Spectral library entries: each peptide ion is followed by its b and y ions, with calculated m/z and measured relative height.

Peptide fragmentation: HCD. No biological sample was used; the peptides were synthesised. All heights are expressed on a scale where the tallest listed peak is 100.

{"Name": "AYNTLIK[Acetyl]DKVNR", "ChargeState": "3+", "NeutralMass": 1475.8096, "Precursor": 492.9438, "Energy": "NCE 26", "ms2": [[175.119,1,"y1"],[235.108,12,"b2"],[289.162,2,"y2"],[349.151,2,"b3"],[388.230,2,"y3"],[401.233,6,"y6^2"],[450.198,1,"b4"],[457.775,17,"y7^2"],[514.317,20,"y8^2"],[516.325,4,"y4"],[564.840,32,"y9^2"],[621.862,100,"y10^2"],[631.352,6,"y5"],[703.394,9,"y11^2"],[801.458,10,"y6"],[914.542,7,"y7"],[1027.626,3,"y8"]]}

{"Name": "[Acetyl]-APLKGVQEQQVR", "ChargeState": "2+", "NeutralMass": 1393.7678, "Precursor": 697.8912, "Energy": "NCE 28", "ms2": [[175.119,8,"y1"],[211.108,44,"b2"],[274.187,3,"y2"],[324.192,8,"b3"],[402.246,3,"y3"],[452.287,1,"b4"],[509.308,5,"b5"],[530.305,8,"y4"],[536.299,39,"y9^2"],[592.841,5,"y10^2"],[608.377,3,"b6"],[641.367,100,"y11^2"],[659.347,7,"y5"],[787.406,15,"y6"],[886.474,7,"y7"],[943.496,59,"y8"],[1071.591,14,"y9"],[1184.675,4,"y10"]]}

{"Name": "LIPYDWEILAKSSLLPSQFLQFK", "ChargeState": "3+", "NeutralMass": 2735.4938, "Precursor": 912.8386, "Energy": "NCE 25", "ms2": [[147.113,8,"y1"],[227.175,29,"b2"],[294.181,8,"y2"],[497.771,42,"y8^2"],[554.313,8,"y9^2"],[682.392,4,"y5"],[758.906,12,"b13^2"],[810.451,8,"y6"],[853.996,8,"y15^2"],[897.483,4,"y7"],[917.440,17,"b7"],[975.059,4,"y17^2"],[994.536,100,"y8"],[1068.099,12,"y18^2"],[1107.620,12,"y9"],[1125.612,17,"y19^2"],[1207.144,4,"y20^2"],[1220.704,8,"y10"],[1255.670,83,"y21^2"],[1394.768,4,"y12"],[1516.805,12,"b13"]]}

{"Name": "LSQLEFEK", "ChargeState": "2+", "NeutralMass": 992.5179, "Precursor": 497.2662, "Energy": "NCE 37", "ms2": [[147.113,51,"y1"],[201.123,37,"b2"],[276.155,42,"y2"],[329.182,25,"b3"],[423.224,100,"y3"],[552.266,66,"y4"],[665.350,89,"y5"],[793.409,29,"y6"],[880.441,97,"y7"]]}

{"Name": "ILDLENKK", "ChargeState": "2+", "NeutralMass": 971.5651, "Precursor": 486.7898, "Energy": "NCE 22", "ms2": [[147.113,3,"y1"],[227.175,39,"b2"],[342.202,13,"b3"],[373.706,11,"y6^2"],[389.251,5,"y3"],[430.248,29,"y7^2"],[455.286,1,"b4"],[518.293,8,"y4"],[584.329,2,"b5"],[631.377,14,"y5"],[746.404,100,"y6"],[826.467,1,"b7"],[859.488,20,"y7"]]}

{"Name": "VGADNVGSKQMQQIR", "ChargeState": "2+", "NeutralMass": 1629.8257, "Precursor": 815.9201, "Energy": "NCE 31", "ms2": [[157.097,8,"b2"],[175.119,22,"y1"],[228.134,5,"b3"],[288.203,8,"y2"],[343.161,12,"b4"],[416.262,10,"y3"],[457.204,21,"b5"],[538.287,8,"y9^2"],[544.320,16,"y4"],[556.273,16,"b6"],[587.822,5,"y10^2"],[644.843,29,"y11^2"],[675.361,21,"y5"],[702.357,16,"y12^2"],[737.875,14,"y13^2"],[766.386,22,"y14^2"],[803.419,35,"y6"],[828.421,5,"b9"],[931.514,15,"y7"],[956.480,5,"b10"],[1018.546,19,"y8"],[1075.568,100,"y9"],[1087.520,3,"b11"],[1174.636,14,"y10"],[1288.679,6,"y11"]]}

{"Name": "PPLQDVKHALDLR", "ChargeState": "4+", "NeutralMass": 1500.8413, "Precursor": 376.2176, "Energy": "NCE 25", "ms2": [[175.119,7,"y1"],[195.113,1,"b2"],[258.661,2,"y4^2"],[288.203,86,"y2"],[294.179,2,"y5^2"],[305.840,7,"b8^3"],[308.197,7,"b3"],[317.863,88,"y8^3"],[329.519,2,"b9^3"],[362.709,24,"y6^2"],[367.213,1,"b10^3"],[403.230,61,"y3"],[405.556,6,"b11^3"],[426.756,21,"y7^2"],[436.255,10,"b4"],[436.586,4,"y11^3"],[458.256,17,"b8^2"],[468.937,100,"y12^3"],[476.290,12,"y8^2"],[493.775,42,"b9^2"],[516.314,17,"y4"],[533.804,13,"y9^2"],[550.317,2,"b10^2"],[551.282,58,"b5"],[587.351,20,"y5"],[597.833,22,"y10^2"],[650.351,1,"b6"],[654.375,20,"y11^2"],[664.372,2,"b12^2"],[724.410,14,"y6"],[778.446,5,"b7"],[852.505,2,"y7"]]}

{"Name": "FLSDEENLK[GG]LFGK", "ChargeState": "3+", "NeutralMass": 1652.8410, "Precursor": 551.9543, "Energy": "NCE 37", "ms2": [[147.113,39,"y1"],[204.134,100,"y2"],[261.160,39,"b2"],[351.203,94,"y3"],[464.287,84,"y4"],[706.425,66,"y5"],[819.509,32,"y6"],[835.347,6,"b7"],[933.552,31,"y7"],[1062.594,20,"y8"],[1191.637,8,"y9"]]}

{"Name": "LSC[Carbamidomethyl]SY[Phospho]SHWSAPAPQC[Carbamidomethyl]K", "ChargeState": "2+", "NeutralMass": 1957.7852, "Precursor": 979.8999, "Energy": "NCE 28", "ms2": [[147.113,5,"y1"],[307.143,29,"y2"],[532.255,100,"y4"],[700.345,78,"y6"],[771.382,25,"y7"],[858.414,43,"y8"],[879.842,21,"y14^2"],[915.307,19,"b7"],[923.358,25,"y15^2"],[1044.493,34,"y9"],[1101.386,36,"b8"],[1181.552,16,"y10"],[1188.418,17,"b9"],[1259.455,38,"b10"],[1268.584,19,"y11"],[1427.545,50,"b12"]]}

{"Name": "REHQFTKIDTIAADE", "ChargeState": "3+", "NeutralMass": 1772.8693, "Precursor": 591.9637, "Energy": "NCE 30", "ms2": [[148.060,75,"y1"],[263.087,100,"y2"],[276.138,6,"b4^2"],[286.151,5,"b2"],[334.124,14,"y3"],[349.672,4,"b5^2"],[400.196,1,"b6^2"],[405.162,6,"y4"],[423.210,19,"b3"],[464.243,6,"b7^2"],[520.785,8,"b8^2"],[551.268,18,"b4"],[578.299,18,"b9^2"],[628.823,31,"b10^2"],[685.365,37,"b11^2"],[698.337,17,"b5"],[720.883,33,"b12^2"],[756.402,19,"b13^2"],[799.385,13,"b6"],[813.915,34,"b14^2"],[927.480,4,"b7"],[1040.564,3,"b8"],[1076.547,1,"y10"],[1155.591,3,"b9"]]}

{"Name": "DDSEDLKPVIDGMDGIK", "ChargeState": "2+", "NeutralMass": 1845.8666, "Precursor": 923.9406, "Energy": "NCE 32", "ms2": [[147.113,10,"y1"],[231.061,8,"b2"],[260.197,2,"y2"],[317.218,13,"y3"],[318.093,9,"b3"],[432.245,6,"y4"],[447.136,8,"b4"],[522.773,4,"y10^2"],[562.163,27,"b5"],[563.286,2,"y5"],[586.821,5,"y11^2"],[620.307,21,"y6"],[643.363,2,"y12^2"],[675.247,9,"b6"],[700.876,2,"y13^2"],[735.334,11,"y7"],[765.398,1,"y14^2"],[803.342,1,"b7"],[808.914,8,"y15^2"],[848.418,11,"y8"],[866.427,3,"y16^2"],[900.395,2,"b8"],[947.487,4,"y9"],[999.463,3,"b9"],[1044.539,100,"y10"],[1112.547,2,"b10"],[1172.634,16,"y11"],[1227.574,3,"b11"],[1284.595,2,"b12"],[1285.718,6,"y12"],[1400.745,3,"y13"],[1530.663,3,"b14"],[1587.684,3,"b15"],[1700.768,1,"b16"]]}